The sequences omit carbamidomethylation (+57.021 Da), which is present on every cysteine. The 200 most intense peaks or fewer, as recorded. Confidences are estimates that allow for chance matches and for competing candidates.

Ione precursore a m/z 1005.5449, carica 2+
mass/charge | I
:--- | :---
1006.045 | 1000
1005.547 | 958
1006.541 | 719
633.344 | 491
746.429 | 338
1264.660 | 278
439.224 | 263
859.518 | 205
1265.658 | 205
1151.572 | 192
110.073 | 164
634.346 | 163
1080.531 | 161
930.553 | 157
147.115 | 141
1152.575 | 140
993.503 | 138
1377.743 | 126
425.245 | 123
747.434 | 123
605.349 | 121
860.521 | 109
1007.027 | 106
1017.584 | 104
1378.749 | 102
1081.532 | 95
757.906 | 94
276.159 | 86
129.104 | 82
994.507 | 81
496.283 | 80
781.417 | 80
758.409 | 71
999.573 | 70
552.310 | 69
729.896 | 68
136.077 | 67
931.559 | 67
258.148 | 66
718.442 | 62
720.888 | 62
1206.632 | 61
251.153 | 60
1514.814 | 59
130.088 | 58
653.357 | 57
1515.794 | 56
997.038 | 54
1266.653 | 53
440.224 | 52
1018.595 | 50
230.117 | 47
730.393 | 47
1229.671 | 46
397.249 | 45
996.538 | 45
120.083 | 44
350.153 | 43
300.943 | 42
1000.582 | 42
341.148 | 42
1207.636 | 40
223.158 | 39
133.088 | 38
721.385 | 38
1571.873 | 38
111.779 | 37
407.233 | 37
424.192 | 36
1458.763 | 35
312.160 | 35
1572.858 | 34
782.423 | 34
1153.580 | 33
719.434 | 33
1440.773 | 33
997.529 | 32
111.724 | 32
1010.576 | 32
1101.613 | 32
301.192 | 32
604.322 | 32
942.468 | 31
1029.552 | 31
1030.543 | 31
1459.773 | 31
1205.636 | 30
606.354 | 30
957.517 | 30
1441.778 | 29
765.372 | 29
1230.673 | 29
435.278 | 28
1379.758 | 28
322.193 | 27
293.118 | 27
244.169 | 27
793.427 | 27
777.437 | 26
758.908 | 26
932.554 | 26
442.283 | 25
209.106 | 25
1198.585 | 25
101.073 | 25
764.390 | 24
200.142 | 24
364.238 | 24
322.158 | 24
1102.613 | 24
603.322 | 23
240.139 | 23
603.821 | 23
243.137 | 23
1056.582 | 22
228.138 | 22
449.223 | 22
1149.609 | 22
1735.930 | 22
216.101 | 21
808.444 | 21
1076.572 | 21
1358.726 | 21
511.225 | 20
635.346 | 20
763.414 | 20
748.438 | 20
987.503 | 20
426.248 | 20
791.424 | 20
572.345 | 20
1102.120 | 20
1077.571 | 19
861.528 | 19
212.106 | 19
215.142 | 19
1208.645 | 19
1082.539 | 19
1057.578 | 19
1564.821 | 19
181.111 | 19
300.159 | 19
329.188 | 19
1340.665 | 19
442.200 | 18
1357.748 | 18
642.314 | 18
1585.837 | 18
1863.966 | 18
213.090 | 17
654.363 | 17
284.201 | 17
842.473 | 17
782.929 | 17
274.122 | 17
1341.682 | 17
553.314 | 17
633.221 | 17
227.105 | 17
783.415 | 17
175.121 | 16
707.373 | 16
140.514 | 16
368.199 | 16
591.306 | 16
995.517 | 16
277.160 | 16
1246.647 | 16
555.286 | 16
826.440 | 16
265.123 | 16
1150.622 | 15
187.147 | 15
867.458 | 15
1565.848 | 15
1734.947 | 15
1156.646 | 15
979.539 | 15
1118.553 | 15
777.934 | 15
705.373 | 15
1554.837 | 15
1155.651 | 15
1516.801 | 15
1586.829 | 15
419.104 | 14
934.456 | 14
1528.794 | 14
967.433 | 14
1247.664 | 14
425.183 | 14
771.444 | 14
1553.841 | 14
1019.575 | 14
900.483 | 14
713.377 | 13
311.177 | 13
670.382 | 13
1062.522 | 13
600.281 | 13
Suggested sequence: (pyro)-QVTLAHIIASPDQTIYEK (0.99)
Molecular formula: C91H144N22O29 | Precursor error: +14.1 ppm | Bonds covered: 14 of 17 | Source protein: BMC domain-containing protein (RAK27_04035, A0AAW9JMK6) | Residues: 16-33 | Protein's organism: Carnobacterium maltaromaticum | Precursor neutral mass: 2009.075 Da | Order not fixed by the main ion series: Q1-T3, P11-D12
Peak identities: 101.073 imm(Q), 110.073 imm(H), 129.104 y1-H2O, 130.088 y1-NH3, 136.077 imm(Y), 147.115 y1, 181.111 int(AH-CO), 187.147 int(TL-CO), 209.106 int(AH), 212.106 int(QT-H2O), 213.090 int(PD), 215.142 int(TL), 223.158 int(HI-CO), 230.117 int(QT), 251.153 int(HI), 258.148 y2-H2O, 265.123 int(YE-CO), 276.159 y2, 277.160 int(IY), 293.118 int(YE), 312.160 b3, 322.193 int(LAH), 341.148 int(PDQ), 364.238 int(HII), 397.249 a4, 407.233 b4-H2O, 425.245 b4, 426.248 b4 isotope, 435.278 int(LAHI), 439.224 y3, 440.224 y3 isotope, 442.200 int(PDQT), 496.283 b5, 552.310 y4, 553.314 y4 isotope, 555.286 int(PDQTI), 605.349 a6, 606.354 a6 isotope, 633.344 b6, 634.346 b6 isotope, 635.346 b6 2nd isotope, 653.357 y5, 654.363 y5 isotope, 720.888 b14-H2O(2+), 721.385 b14-H2O(2+) isotope, 729.896 b14(2+), 730.393 b14(2+) isotope, 746.429 b7, 747.434 b7 isotope, 748.438 b7 2nd isotope, 757.906 y13(2+), 758.409 y13(2+) isotope, 758.908 y13(2+) 2nd isotope, 763.414 y6-H2O, 764.390 y6-NH3, 777.437 b15-H2O(2+), 777.934 b15-H2O(2+) isotope, 781.417 y6, 782.423 y6 isotope, 793.427 y14(2+), 859.518 b8, 860.521 b8 isotope, 861.528 b8 2nd isotope, 930.553 b9, 931.559 b9 isotope, 932.554 b9 2nd isotope, 993.503 y8, 994.507 y8 isotope, 995.517 y8 2nd isotope, 996.538 parent-H2O(2+), 997.038 parent-H2O(2+) isotope, 999.573 b10-H2O, 1000.582 b10-H2O isotope, 1005.547 parent(2+), 1006.045 parent(2+) isotope, 1006.541 parent(2+) 2nd isotope, 1017.584 b10, 1018.595 b10 isotope, 1062.522 y9-H2O, 1080.531 y9, 1081.532 y9 isotope, 1082.539 y9 2nd isotope, 1151.572 y10, 1152.575 y10 isotope, 1153.580 y10 2nd isotope, 1229.671 b12, 1230.673 b12 isotope, 1246.647 y11-H2O, 1264.660 y11, 1265.658 y11 isotope, 1266.653 y11 2nd isotope, 1377.743 y12, 1378.749 y12 isotope, 1379.758 y12 2nd isotope, 1440.773 b14-H2O, 1441.778 b14-H2O isotope, 1514.814 y13, 1553.841 b15-H2O, 1554.837 b15-NH3, 1571.873 b15, 1585.837 y14, 1586.829 y14 isotope, 1863.966 b17

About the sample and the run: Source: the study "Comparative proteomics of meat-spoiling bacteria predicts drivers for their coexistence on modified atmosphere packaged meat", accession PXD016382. Sample conditions: material: bacterial cells; medium: meat simulation medium; time: exponential growth phase. Peptides were generated by digestion with trypsin. Acquisition: HCD on Q Exactive HF-X.